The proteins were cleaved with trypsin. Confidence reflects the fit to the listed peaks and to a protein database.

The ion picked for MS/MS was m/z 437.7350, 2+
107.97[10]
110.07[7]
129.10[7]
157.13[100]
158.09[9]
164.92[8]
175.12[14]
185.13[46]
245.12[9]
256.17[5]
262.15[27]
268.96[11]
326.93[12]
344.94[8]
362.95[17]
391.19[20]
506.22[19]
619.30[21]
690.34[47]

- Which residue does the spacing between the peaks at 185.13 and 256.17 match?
  Difference 71.04, in line with alanine (A) (residue mass 71.04).

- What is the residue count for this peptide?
  Number of residues: 8.

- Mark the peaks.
  y1 175.12
y2 262.15
y3 391.19
y4 506.22
y5 619.30
y6 690.34
b2 185.13
b3 256.17
y1-NH3 158.09
y2-NH3 245.12
a2 157.13

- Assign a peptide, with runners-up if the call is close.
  {"ALALDESR": 0.99}

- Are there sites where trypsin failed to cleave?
  Missed sites: 0.

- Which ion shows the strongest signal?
  m/z 157.13 represents a2, namely the first 2 residues (AL), charge 1+, minus CO.